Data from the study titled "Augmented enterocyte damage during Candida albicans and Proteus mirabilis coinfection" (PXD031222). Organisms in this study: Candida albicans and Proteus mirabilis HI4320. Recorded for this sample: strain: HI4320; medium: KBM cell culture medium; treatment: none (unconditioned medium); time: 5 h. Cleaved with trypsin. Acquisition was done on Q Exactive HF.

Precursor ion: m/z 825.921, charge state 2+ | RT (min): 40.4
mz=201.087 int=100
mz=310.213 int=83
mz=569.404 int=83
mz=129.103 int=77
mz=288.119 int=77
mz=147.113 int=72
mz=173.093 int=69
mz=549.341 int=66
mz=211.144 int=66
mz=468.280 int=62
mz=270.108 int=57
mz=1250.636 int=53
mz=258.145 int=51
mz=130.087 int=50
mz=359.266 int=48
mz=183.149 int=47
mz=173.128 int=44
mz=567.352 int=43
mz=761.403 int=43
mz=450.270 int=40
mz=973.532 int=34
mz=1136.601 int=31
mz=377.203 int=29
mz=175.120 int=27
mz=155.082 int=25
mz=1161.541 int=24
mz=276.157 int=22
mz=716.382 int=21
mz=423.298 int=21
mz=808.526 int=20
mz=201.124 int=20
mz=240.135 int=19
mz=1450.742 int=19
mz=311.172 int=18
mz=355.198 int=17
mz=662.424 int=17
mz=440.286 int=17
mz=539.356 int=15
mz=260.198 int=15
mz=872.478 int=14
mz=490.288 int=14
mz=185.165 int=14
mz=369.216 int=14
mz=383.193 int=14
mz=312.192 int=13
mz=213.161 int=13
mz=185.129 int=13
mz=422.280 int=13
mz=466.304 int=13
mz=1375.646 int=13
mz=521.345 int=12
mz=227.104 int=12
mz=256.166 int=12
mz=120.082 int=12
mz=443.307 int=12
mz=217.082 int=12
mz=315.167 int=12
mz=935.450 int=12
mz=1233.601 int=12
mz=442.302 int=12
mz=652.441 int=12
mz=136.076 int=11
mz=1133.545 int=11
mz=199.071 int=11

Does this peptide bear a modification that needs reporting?
The answer is no.

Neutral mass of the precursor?
The expression (m/z − 1.00728) × 2 evaluates to 1649.827 Da.

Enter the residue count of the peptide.
It has 14 residues.

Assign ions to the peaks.
y1 147.113, y2 276.157, y3 377.203, y4 490.288, y6 716.382, y7 872.478, y8 973.532, y9 1136.601, y10 1250.636, y12 1450.742, b2 201.087, b3 288.119, b8 935.450, b10 1161.541, y1-H2O 129.103, y1-NH3 130.087, y2-H2O 258.145, y10-NH3 1233.601, b3-H2O 270.108, b4-H2O 383.193, a2 173.093, internal-SL-CO 173.128, internal-ES-H2O 199.071, internal-SL 201.124, internal-ES 217.082, internal-PE 227.104, internal-SLN 315.167, Y immonium 136.076

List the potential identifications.
AESLNYTRPELTEK, probability 99%

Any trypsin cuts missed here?
No, none.

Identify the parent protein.
DNA mismatch repair protein MutS (mutS, B4F220, Proteus mirabilis), residues 563 to 576.

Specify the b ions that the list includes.
b2, b3, b8 and b10.